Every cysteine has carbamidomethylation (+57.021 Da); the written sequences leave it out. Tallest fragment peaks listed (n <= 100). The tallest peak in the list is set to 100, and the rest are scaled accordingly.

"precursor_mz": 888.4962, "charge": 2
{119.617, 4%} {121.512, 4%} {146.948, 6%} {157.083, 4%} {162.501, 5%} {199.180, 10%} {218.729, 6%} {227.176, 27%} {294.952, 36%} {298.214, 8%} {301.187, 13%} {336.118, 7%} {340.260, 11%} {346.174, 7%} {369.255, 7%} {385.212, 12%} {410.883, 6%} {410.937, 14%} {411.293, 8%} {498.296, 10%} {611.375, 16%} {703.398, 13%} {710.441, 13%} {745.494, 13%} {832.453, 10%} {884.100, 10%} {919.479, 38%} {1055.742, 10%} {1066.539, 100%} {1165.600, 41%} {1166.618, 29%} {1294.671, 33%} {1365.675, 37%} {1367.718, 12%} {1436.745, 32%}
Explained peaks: a2 199.180; b2 227.176; int LLA 298.214; y3 301.187; b3 340.260; b4 411.293; y5-NH3 498.296; b6 611.375; y7 703.398; b7 710.441; y8 832.453; y9 919.479; y10 1066.539; y11 1165.600; y12 1294.671; y13 1365.675; y14 1436.745
Peptide: LLLAAEVFSETSTLGPK
Conf.: near certain
Lower-ranked matches: none close
Mods: none; Molecular formula: C81H134N18O26; Precursor error: +3.5 ppm; From protein: Cadherin-like and PC-esterase domain-containing protein 1 (CPED1, A4D0V7); Protein's organism: Homo sapiens; Neutral mass: 1774.978 Da

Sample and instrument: Taxon: Homo sapiens. Proteins were digested with trypsin. Fragmentation was done with HCD.